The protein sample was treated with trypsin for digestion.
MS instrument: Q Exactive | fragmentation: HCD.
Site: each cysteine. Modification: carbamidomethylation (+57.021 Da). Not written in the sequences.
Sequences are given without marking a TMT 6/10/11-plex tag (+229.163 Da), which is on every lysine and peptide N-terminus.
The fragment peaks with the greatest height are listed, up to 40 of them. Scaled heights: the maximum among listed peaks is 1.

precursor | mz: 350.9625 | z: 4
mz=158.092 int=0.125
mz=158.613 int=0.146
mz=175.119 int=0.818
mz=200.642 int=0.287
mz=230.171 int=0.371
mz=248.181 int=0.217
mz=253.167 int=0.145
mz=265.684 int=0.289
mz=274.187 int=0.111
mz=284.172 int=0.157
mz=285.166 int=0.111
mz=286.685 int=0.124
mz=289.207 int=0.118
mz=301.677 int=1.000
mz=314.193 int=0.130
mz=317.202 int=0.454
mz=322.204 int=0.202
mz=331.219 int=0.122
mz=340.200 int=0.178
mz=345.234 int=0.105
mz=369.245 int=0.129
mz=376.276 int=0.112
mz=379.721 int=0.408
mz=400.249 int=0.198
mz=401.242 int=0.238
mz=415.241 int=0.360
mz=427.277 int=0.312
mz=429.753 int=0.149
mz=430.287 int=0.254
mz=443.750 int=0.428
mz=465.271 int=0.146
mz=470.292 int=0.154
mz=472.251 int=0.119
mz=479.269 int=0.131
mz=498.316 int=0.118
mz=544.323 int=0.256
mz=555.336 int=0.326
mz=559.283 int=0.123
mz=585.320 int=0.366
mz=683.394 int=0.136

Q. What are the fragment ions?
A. y1 +R at 175.119 | y2 +R at 331.219 | y5^2 +GAL at 286.685 | y6^2 +A at 322.204 | y8^2 +VG at 400.249 | b3^2 +RTD at 301.677 | b5^2 +VG at 379.721 | b6^2 +A at 415.241 | b7^2 +G at 443.750 | b8^2 +A at 479.269 | y1-NH3 at 158.092 | y2-NH3 at 314.193 | y3-NH3 at 427.277 | y4-NH3 at 498.316 | y5-NH3 at 555.336 | b2-NH3 at 470.292 | b3-NH3 at 585.320 | tag ion at 230.171

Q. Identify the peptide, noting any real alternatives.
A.
- RTDVGAGALRR (0.99)

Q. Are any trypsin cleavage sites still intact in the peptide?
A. 2, namely after R1 and R10.